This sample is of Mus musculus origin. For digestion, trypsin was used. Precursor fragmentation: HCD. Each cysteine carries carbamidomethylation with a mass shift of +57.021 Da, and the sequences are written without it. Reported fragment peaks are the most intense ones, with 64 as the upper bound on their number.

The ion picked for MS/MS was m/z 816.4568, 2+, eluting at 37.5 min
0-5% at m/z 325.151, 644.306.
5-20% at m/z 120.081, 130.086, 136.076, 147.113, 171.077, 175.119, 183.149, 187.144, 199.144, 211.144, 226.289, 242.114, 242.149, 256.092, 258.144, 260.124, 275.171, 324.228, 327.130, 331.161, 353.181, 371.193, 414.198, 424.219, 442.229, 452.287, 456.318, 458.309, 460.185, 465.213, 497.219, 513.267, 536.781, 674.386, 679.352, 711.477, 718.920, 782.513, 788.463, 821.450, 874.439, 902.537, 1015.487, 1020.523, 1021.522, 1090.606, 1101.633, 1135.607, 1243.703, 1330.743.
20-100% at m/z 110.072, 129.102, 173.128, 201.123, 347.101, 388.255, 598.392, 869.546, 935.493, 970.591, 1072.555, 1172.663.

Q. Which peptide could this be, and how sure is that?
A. TVTSAAMTSALPIIQK [very strong, 99%]

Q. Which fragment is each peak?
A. 129.102 = y1-H2O, 130.086 = y1-NH3, 147.113 = y1, 173.128 = a2, 183.149 = internal LP-CO, 201.123 = b2, 211.144 = internal LP, 242.114 = internal TSA-H2O, 242.149 = internal IQ, 258.144 = y2-NH3, 260.124 = internal TSA, 275.171 = y2, 324.228 = internal LPI, 331.161 = internal TSAA, 371.193 = b4-H2O, 388.255 = y3, 442.229 = b5-H2O, 452.287 = internal PIIQ, 513.267 = b6-H2O, 598.392 = y5, 644.306 = b7-H2O, 711.477 = y6, 782.513 = y7, 869.546 = y8, 970.591 = y9, 1101.633 = y10, 1172.663 = y11, 1243.703 = y12, 1330.743 = y13

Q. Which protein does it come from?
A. Perilipin-2 (Plin2, P43883), residues 56 to 71.

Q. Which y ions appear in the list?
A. y1, y2, y3, y5, y6, y7, y8, y9, y10, y11, y12 and y13.

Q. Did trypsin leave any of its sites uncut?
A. None were missed.

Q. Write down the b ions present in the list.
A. b2.